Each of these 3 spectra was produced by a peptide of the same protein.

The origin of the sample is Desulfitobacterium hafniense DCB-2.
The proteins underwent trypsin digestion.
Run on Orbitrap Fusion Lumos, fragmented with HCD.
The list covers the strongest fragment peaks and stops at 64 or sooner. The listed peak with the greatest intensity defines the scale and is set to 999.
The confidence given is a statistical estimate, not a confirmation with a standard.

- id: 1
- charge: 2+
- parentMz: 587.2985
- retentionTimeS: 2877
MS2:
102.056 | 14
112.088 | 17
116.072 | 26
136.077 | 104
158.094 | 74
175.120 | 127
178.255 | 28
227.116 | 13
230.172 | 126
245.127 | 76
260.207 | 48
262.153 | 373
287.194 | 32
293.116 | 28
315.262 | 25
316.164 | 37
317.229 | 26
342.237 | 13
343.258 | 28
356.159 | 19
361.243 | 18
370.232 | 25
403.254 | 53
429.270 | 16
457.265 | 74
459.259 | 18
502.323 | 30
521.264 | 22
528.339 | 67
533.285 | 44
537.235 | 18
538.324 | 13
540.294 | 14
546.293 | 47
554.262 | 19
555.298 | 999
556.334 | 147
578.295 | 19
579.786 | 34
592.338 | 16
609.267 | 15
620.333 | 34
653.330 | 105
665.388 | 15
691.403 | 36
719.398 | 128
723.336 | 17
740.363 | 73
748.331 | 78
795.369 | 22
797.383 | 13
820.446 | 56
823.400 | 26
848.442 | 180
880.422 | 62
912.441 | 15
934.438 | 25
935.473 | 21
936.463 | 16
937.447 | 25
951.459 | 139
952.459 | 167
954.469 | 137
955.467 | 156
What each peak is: 175.120 = y1, 262.153 = y2, 554.262 = y4, 653.330 = y5, 740.363 = y6, 287.194 = b1, 521.264 = b3, 620.333 = b4, 912.441 = b6, 158.094 = y1-NH3, 245.127 = y2-NH3, 537.235 = y4-NH3, 723.336 = y6-NH3, 823.400 = y7-CH4SO, 370.232 = b2-CH4SO, 457.265 = b3-CH4SO, 556.334 = b4-CH4SO, 719.398 = b5-CH4SO, 848.442 = b6-CH4SO, 935.473 = b7-CH4SO, 592.338 = a4, 555.298 = p-CH4SO++, 578.295 = p-H2O++, 102.056 = imm. E, 112.088 = imm. R-NH3, 136.077 = imm. Y, 230.172 = cleaved tag
Leading candidate: [+229.1629]-GM[+15.9949]SVYESR - 0.99

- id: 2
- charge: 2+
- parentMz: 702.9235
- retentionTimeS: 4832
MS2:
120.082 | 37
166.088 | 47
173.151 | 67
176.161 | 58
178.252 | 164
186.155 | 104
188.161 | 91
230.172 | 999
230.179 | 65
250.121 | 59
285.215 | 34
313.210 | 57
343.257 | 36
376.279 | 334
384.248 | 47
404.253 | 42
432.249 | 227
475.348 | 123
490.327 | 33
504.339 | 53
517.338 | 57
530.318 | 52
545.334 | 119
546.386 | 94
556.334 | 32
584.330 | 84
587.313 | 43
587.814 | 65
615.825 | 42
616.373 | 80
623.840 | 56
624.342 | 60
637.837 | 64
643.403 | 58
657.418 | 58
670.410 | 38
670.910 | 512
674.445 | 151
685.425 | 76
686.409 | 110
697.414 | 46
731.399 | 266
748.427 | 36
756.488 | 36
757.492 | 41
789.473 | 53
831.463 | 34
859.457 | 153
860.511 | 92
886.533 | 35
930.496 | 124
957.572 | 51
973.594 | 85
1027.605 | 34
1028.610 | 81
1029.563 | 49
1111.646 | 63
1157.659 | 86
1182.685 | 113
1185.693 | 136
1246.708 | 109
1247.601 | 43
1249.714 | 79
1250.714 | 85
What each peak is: 376.279 = y1, 475.348 = y2, 546.386 = y3, 674.445 = y4, 789.473 = y5, 860.511 = y6, 973.594 = y7, 432.249 = b1, 545.334 = b2, 616.373 = b3, 731.399 = b4, 859.457 = b5, 930.496 = b6, 1029.563 = b7, 657.418 = y4-NH3, 404.253 = a1, 517.338 = a2, 831.463 = a5, 230.172 = cleaved tag
Leading candidate: [+229.1629]-W[+15.9949]LADQAVK[+229.1629] - 0.90

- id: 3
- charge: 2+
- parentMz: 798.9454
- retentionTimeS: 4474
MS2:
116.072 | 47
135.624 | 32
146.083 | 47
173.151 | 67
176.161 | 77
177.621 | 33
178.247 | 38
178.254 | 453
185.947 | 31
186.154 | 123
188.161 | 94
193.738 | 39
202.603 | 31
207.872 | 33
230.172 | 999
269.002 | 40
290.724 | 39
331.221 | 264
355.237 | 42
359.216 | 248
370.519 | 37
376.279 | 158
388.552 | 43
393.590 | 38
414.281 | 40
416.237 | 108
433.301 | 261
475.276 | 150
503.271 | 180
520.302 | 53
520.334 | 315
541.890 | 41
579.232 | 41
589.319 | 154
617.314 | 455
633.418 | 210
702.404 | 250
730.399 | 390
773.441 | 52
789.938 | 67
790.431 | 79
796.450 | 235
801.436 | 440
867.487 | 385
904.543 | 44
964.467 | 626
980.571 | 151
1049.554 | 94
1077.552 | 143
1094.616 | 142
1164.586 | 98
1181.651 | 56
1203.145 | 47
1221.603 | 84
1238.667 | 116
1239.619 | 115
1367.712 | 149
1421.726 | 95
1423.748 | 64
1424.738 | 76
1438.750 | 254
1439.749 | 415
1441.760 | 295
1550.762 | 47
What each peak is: 376.279 = y1, 433.301 = y2, 520.334 = y3, 633.418 = y4, 796.450 = y5, 867.487 = y6, 980.571 = y7, 1094.616 = y8, 1181.651 = y9, 1238.667 = y10, 359.216 = b1, 416.237 = b2, 503.271 = b3, 617.314 = b4, 730.399 = b5, 801.436 = b6, 964.467 = b7, 1077.552 = b8, 1164.586 = b9, 1221.603 = b10, 331.221 = a1, 475.276 = a3, 589.319 = a4, 702.404 = a5, 773.441 = a6, 1049.554 = a8, 789.938 = p-H2O++, 790.431 = p-NH3++, 230.172 = cleaved tag
Leading candidate: [+229.1629]-EGSNLAM[+31.9898]ISGK[+229.1629] - 0.90

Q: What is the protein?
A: Electron-transferring-flavoprotein dehydrogenase (Dhaf_2774, B8FX79).

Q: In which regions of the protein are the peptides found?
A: WLADQAVK (111-118), EGSNLAMISGK (313-323), GMSVYESR (342-349).

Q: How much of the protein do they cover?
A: 27 of 430 residues covered (6%).